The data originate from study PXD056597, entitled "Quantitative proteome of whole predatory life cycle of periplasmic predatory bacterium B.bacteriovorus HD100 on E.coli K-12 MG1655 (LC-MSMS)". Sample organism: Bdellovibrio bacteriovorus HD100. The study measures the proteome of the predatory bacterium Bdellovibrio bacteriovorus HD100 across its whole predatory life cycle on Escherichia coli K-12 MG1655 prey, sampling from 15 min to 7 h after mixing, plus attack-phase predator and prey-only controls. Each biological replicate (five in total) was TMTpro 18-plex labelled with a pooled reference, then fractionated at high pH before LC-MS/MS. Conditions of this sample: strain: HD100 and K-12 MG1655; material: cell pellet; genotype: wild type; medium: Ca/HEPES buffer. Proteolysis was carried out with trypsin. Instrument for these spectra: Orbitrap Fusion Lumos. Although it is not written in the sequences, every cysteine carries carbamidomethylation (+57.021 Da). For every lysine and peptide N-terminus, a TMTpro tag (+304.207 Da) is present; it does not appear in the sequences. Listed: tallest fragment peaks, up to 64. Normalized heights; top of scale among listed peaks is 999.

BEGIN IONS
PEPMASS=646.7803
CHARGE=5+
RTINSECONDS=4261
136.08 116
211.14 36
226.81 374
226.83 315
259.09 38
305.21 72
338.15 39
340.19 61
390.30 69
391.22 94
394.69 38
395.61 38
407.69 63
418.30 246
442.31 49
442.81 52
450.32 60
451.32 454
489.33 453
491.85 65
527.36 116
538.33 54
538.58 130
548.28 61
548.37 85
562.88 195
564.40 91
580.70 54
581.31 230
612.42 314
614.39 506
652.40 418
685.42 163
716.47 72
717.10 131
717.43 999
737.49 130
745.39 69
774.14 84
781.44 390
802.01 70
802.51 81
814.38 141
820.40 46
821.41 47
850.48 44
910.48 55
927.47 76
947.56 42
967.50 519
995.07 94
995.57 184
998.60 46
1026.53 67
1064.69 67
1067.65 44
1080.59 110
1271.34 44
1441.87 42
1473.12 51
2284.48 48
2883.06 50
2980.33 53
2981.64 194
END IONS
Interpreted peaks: 136.08 (immonium Y), 211.14 (internal LP), 259.09 (internal EE), 305.21 (tag ion), 338.15 (internal EAH), 340.19 (internal PLE), 390.30 (a1), 418.30 (b1), 442.31 (y2^2), 442.81 (y2^2 iso1), 451.32 (y1), 489.33 (b2), 491.85 (y3^2), 527.36 (y4^2), 548.28 (internal PLEAH), 562.88 (y5^2), 580.70 (y10^3), 612.42 (y6^2), 652.40 (b3), 717.43 (y14^3), 737.49 (y8^2), 774.14 (y16^3), 781.44 (b4), 802.01 (y9^2), 802.51 (y9^2 iso1), 910.48 (b5), 967.50 (b6), 1080.59 (b7)
Candidate: IAYEEGLPLEAHEHIVAAVKK 0.99
Molecular formula: C130[13C]21H244N30[15N]6O40 | Error: -1.3 ppm | Explained intensity: 58% | Backbone bonds with an ion: 16 of 20 | Taxon: Bdellovibrio bacteriovorus